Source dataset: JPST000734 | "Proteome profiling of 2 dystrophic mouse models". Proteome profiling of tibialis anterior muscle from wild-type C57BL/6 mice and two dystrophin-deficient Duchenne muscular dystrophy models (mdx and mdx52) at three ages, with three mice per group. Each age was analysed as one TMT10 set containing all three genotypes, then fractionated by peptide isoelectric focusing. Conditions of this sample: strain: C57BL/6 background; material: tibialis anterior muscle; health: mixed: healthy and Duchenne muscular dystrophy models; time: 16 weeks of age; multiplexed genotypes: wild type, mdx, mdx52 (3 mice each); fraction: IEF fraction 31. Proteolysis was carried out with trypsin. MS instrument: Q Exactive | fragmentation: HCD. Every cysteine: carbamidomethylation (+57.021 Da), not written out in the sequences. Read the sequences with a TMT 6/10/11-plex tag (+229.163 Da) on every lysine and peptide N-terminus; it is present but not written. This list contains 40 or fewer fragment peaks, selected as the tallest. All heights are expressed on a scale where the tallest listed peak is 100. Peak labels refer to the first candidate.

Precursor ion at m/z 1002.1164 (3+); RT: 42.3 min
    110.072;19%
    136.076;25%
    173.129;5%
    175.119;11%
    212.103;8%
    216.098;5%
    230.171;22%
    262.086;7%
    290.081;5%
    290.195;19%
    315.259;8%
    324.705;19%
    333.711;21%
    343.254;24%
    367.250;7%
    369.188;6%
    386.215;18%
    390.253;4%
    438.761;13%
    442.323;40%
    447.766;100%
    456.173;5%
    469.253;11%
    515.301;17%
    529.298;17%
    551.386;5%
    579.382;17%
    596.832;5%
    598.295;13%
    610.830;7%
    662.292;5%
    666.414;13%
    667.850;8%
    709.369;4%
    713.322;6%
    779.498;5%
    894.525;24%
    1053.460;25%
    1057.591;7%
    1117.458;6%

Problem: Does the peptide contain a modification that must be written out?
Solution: Yes, it has oxidation on M19.

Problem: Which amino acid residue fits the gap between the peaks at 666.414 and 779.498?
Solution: The difference is 113.084, which corresponds to leucine or isoleucine (L/I), residue mass 113.084.

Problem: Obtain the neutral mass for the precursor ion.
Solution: From (m/z − 1.00728) × 3 we get 3003.327 Da.

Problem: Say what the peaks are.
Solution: 175.119 = y1; 386.215 = y3; 662.292 = y5; 1117.458 = y9; 343.254 = b1; 442.323 = b2; 579.382 = b3; 290.195 = b3^2; 666.414 = b4; 333.711 = b4^2; 779.498 = b5; 390.253 = b5^2; 894.525 = b6; 447.766 = b6^2; 1057.591 = b7; 529.298 = b7^2; 610.830 = b8^2; 667.850 = b9^2; 369.188 = y3-NH3; 469.253 = y4-CH4SO; 598.295 = y5-CH4SO; 713.322 = y6-CH4SO; 1053.460 = y9-CH4SO; 324.705 = b4-H2O^2; 438.761 = b6-H2O^2; 709.369 = b10-H2O^2; 315.259 = a1; 551.386 = a3; 212.103 = internal PN; 216.098 = internal NT; 262.086 = internal TC; 290.081 = internal CE; 456.173 = internal PNED; 110.072 = imm H; 136.076 = imm Y; 230.171 = tag ion

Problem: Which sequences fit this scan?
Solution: IVHSLDYYNTCEYPNEDEM(ox)PNR (99%)

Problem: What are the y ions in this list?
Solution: y1, y3, y5 and y9.

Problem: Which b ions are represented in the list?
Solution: b1, b2, b3, b4, b5, b6, b7, b8 and b9.

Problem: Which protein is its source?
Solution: Serrate RNA effector molecule homolog (Srrt, Q99MR6), residues 617 to 638.